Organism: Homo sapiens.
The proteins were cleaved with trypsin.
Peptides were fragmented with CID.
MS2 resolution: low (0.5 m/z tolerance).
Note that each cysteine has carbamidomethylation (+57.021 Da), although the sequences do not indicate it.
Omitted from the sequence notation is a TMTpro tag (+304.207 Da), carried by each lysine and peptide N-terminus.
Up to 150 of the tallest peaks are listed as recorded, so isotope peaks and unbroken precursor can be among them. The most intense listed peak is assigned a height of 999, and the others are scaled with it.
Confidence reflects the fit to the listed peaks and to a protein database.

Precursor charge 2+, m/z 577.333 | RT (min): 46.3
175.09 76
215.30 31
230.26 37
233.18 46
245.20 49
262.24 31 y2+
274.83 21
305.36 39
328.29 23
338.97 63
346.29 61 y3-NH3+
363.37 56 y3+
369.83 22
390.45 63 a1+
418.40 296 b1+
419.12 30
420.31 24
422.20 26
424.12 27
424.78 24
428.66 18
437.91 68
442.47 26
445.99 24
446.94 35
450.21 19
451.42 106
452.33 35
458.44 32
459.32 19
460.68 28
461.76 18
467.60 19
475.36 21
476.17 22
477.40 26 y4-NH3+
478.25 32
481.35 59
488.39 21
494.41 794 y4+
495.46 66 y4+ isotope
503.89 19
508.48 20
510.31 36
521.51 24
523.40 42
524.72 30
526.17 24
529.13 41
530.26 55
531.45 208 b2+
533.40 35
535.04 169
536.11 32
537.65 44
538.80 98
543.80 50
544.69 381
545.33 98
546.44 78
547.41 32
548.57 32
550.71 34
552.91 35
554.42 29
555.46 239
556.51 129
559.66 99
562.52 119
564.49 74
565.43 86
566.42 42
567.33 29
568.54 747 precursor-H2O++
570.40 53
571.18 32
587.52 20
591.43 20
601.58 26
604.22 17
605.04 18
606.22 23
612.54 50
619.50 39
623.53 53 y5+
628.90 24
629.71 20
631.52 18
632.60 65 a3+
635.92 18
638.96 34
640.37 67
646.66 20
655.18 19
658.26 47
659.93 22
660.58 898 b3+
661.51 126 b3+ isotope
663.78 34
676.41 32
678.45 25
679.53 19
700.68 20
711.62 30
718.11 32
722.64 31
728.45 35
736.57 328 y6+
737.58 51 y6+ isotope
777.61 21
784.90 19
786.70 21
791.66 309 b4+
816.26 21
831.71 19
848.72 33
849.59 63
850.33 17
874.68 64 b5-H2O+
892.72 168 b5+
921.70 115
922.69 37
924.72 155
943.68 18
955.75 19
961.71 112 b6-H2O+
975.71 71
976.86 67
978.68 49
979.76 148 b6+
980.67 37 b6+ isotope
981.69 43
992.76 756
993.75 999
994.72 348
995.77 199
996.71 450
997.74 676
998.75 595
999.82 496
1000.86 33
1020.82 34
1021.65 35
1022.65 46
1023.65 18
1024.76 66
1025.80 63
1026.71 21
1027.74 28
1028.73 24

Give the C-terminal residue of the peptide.
Arginine, i.e. R.

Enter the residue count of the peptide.
It has 7 residues.

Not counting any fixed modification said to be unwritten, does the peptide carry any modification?
No, none.

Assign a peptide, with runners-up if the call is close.
LLEMTSR, almost certain, 99%

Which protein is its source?
Ribosomal RNA processing protein 1 homolog B (RRP1B, Q14684), residues 307 to 313.